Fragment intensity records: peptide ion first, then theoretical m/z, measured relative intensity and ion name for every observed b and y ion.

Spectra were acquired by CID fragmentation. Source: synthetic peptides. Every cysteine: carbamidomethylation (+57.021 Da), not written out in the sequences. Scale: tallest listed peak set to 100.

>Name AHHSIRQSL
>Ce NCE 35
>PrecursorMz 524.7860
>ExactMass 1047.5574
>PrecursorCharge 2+
#m/z	Rel. Int.	assignment
209.10	58	b2+
219.13	1	y2+
252.15	1	y4++
346.16	12	b3+
347.19	2	y3+
351.69	1	b6++
415.72	6	b7++
420.74	57	y7++
433.19	6	b4+
459.24	21	b8++
489.27	13	y8++
503.29	14	y4+
546.28	2	b5+
616.38	9	y5+
702.38	4	b6+
703.41	43	y6+
830.44	1	b7+
840.47	100	y7+

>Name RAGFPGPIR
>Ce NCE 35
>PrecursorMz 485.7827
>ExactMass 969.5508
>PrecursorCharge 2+
#m/z	Rel. Int.	assignment
175.12	78	y1+
228.15	7	b2+
265.15	2	b5++
270.17	4	y5++
285.17	5	b3+
288.20	4	y2+
293.66	6	b6++
342.18	12	b7++
343.70	2	y6++
372.21	2	y7++
385.26	6	y3+
398.73	3	b8++
407.73	3	y8++
432.24	63	b4+
442.28	19	y4+
529.29	10	b5+
539.33	51	y5+
586.31	100	b6+
683.36	6	b7+
686.40	6	y6+
743.42	31	y7+
796.45	82	b8+
814.46	54	y8+

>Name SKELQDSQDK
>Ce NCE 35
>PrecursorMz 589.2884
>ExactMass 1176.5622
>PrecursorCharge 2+
#m/z	Rel. Int.	assignment
216.13	23	b2+
262.14	12	y2+
345.18	21	b3+
390.20	6	y3+
417.20	2	y7++
458.26	27	b4+
477.23	58	y4+
481.72	59	y8++
516.24	4	b9++
545.77	24	y9++
586.32	1	b5+
592.26	1	y5+
701.35	37	b6+
720.32	27	y6+
788.38	6	b7+
833.40	70	y7+
916.44	9	b8+
962.44	100	y8+
1031.46	28	b9+
1090.54	1	y9+

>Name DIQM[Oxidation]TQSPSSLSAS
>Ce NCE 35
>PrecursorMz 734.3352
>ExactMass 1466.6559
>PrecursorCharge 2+
#m/z	Rel. Int.	assignment
229.12	2	b2+
264.12	6	y3+
357.18	13	b3+
377.20	11	y4+
464.24	10	y5+
504.21	43	b4+
551.27	2	y6+
605.26	52	b5+
648.32	100	y7+
820.35	89	b7+
863.41	25	y9+
917.40	3	b8+
964.46	25	y10+
1004.44	13	b9+
1091.47	8	b10+
1111.49	15	y11+
1204.55	33	b11+
1239.55	1	y12+
1291.58	8	b12+

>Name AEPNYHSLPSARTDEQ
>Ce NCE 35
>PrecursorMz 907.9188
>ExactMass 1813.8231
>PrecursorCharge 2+
#m/z	Rel. Int.	assignment
276.12	1	y2+
391.15	1	y3+
412.18	1	b4+
452.21	1	y8++
492.19	1	y4+
505.24	1	b9++
552.27	1	y10++
575.25	2	b5+
584.28	1	b11++
620.80	2	y11++
648.29	2	y5+
662.33	1	b12++
702.33	2	y12++
712.30	10	b6+
719.33	1	y6+
759.35	1	y13++
770.36	11	b14++
799.34	21	b7+
806.36	2	y7+
807.88	100	y14++
834.88	8	b15++
872.40	1	y15++
903.42	1	y8+
912.42	1	b8+
1009.47	1	b9+
1016.50	9	y9+
1096.51	1	b10+
1103.53	18	y10+
1167.54	1	b11+
1240.59	12	y11+
1323.64	1	b12+
1403.66	2	y12+
1424.69	1	b13+
1517.70	1	y13+
1539.72	1	b14+
1614.75	1	y14+
1668.76	1	b15+

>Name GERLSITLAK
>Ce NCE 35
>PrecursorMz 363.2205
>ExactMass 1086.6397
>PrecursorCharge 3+
#m/z	Rel. Int.	assignment
147.11	3	y1+
166.12	2	y3++
172.09	1	b3++
187.07	8	b2+
216.64	30	y4++
218.15	12	y2+
228.63	2	b4++
272.15	17	b5++
273.19	14	y5++
316.70	6	y6++
328.69	40	b6++
331.23	31	y3+
343.17	8	b3+
373.24	1	y7++
379.21	12	b7++
432.28	100	y4+
435.76	4	b8++
451.30	20	y8++
456.26	8	b4+
471.27	3	b9++
543.29	16	b5+
545.37	17	y5+
632.40	3	y6+
656.37	14	b6+
745.48	1	y7+
757.42	1	b7+
870.50	1	b8+